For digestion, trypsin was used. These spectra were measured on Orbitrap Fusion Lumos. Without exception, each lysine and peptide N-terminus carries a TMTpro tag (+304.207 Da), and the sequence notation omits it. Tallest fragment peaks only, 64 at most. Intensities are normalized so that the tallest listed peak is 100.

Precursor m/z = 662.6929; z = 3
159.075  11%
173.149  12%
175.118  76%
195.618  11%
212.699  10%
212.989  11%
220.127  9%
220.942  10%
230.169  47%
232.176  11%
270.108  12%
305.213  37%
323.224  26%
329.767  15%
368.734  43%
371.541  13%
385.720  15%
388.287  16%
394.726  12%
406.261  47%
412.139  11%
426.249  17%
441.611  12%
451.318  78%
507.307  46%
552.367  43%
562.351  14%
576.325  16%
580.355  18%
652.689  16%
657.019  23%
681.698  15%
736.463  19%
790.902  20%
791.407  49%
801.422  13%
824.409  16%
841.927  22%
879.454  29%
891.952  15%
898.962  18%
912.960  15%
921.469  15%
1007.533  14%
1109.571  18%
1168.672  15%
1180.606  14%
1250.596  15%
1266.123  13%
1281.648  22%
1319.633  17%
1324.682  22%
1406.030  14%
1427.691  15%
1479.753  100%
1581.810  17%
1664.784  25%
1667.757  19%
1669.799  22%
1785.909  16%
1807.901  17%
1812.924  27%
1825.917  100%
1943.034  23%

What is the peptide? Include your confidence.
#1 TTPTTAEEDKER | almost certain

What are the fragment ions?
175.118: y1
305.213: whole tag
368.734: y3^2+
406.261: b1
426.249: y4^2+
507.307: b2
657.019: p-NH3^3+
736.463: y3
790.902: y11^2+
1109.571: y6
1180.606: y7
1250.596: b9
1281.648: y8
1479.753: y10

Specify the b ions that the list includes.
b1, b2 and b9.

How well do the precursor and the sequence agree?
Theory gives m/z 662.6927; the error is then +0.3 ppm.